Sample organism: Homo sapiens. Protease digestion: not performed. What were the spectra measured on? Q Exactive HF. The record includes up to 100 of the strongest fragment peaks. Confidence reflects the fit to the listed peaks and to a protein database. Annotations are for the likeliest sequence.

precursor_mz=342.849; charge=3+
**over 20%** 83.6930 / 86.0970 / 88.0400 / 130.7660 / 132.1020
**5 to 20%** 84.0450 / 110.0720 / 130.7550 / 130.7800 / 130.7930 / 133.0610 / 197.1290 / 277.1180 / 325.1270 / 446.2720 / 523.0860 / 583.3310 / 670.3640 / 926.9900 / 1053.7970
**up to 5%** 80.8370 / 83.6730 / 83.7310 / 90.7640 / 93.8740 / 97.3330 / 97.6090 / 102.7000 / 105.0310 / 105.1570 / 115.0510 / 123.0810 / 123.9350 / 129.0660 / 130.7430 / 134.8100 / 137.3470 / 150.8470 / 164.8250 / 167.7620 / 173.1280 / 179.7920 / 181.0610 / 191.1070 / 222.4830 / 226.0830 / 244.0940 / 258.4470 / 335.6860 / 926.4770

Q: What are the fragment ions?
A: Q-NH3 immonium at 84.0450 | L/I immonium at 86.0970 | a1 at 88.0400 | H immonium at 110.0720 | y1 at 132.1020 | b2-H2O at 226.0830 | b2 at 244.0940 | y6++ at 335.6860 | y4 at 446.2720 | y5 at 583.3310 | y6 at 670.3640

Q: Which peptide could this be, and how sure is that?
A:
#1 DQISHRASL | firm, 98%

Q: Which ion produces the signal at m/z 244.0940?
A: m/z 244.0940 is identified as b2, representing the first 2 residues (DQ), charge 1+.

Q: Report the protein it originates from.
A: Zinc finger CCCH-type antiviral protein 1 (ZC3HAV1, Q7Z2W4), residues 277 to 285.

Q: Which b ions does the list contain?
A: b2.